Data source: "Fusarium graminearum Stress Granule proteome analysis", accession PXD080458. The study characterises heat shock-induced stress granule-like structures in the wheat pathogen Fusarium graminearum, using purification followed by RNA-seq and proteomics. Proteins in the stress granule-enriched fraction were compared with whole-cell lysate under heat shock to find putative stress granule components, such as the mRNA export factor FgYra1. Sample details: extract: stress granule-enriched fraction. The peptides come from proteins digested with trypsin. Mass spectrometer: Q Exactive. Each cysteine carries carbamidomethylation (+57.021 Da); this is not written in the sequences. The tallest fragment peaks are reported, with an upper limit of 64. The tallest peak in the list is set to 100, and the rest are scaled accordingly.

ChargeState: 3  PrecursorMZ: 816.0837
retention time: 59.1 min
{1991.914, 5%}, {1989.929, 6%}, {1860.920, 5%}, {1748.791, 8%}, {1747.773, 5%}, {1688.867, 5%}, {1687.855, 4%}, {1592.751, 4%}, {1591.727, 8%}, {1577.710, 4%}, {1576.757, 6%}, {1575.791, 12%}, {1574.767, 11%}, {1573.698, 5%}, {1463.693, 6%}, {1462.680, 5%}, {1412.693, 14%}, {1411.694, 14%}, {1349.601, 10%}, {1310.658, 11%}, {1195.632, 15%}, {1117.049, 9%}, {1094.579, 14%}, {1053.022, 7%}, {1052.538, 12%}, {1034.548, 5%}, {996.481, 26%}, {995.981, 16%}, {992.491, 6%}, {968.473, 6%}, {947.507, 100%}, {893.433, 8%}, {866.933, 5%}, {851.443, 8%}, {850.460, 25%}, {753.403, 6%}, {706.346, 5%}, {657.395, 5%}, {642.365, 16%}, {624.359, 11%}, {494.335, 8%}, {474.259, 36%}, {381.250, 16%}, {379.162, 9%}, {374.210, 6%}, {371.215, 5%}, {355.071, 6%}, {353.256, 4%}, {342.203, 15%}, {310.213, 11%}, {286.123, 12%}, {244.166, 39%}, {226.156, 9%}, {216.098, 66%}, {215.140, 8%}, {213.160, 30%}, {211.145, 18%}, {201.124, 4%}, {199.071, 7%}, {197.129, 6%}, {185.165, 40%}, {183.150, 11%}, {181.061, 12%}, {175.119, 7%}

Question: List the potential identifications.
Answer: SQYPLVALYTDTFPPEGHAALR
ID confidence: very high, 99%
Also possible: none close

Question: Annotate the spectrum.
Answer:
- 175.119: y1
- 183.150: PL-CO internal
- 185.165: LV-CO internal
- 199.071: b2-NH3
- 211.145: PL internal
- 213.160: LV internal
- 216.098: b2
- 310.213: PLV internal
- 374.210: YPL internal
- 379.162: b3
- 381.250: PLVA internal
- 474.259: y9²⁺
- 494.335: PLVAL internal
- 624.359: y6
- 657.395: PLVALY internal
- 706.346: y13²⁺
- 753.403: y7
- 850.460: y8
- 947.507: y9
- 1034.548: y19²⁺
- 1094.579: y10
- 1195.632: y11
- 1310.658: y12
- 1411.694: y13
- 1412.693: y13 iso1
- 1574.767: y14
- 1687.855: y15
- 1688.867: y15 iso1

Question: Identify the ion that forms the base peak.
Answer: That's y9 at m/z 947.507, in other words the last 9 residues (PPEGHAALR), charge 1+.